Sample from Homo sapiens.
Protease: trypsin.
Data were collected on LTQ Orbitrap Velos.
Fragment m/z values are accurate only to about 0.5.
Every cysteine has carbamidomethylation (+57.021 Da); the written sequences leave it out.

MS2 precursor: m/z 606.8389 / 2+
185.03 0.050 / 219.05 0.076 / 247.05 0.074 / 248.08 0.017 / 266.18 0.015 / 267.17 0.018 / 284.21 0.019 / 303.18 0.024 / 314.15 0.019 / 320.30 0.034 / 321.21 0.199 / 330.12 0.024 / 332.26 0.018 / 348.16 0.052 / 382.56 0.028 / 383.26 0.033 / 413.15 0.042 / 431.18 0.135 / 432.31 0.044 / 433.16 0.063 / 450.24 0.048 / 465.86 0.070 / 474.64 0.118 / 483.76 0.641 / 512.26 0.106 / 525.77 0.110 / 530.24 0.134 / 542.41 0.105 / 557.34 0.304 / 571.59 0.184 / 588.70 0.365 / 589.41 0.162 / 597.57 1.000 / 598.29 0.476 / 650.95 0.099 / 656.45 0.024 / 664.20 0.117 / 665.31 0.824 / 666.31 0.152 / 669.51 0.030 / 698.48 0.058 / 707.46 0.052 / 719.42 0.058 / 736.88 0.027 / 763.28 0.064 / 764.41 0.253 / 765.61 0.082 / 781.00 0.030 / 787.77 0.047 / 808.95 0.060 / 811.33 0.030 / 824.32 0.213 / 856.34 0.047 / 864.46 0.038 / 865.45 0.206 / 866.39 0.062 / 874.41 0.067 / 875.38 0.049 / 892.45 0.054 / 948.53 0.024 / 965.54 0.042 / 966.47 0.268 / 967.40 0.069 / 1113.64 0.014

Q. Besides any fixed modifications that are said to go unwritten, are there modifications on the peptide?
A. Yes. To report: a heavy SILAC label on K10 and a heavy SILAC label on R11.

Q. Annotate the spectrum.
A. 185.03 = y1 | 219.05 = a2 | 247.05 = b2 | 303.18 = y2-H2O | 320.30 = a3 | 321.21 = y2 | 330.12 = b3-H2O | 348.16 = b3 | 431.18 = b4-H2O | 450.24 = y3 | 483.76 = y9²⁺ | 530.24 = b5-H2O | 557.34 = y10²⁺ | 597.57 = parent-H2O²⁺ | 665.31 = y6 | 666.31 = y6 iso1 | 763.28 = b8 | 764.41 = y7 | 864.46 = a9 | 865.45 = y8 | 866.39 = y8 iso1 | 874.41 = b9-H2O | 892.45 = b9 | 948.53 = y9-H2O | 966.47 = y9 | 967.40 = y9 iso1

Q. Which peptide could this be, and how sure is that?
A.
1) VFTTVGSAEK(+8.01)R(+10.01) (prob. 0.99)

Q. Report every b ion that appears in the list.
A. b2, b3, b8 and b9.

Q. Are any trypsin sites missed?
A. No site was missed.

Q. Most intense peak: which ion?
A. The ion at m/z 597.57 is parent-H2O²⁺, corresponding to the whole peptide after loss of water.

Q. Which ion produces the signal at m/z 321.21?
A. Ion y2 is the peak at m/z 321.21: the last 2 residues (KR), charge 1+.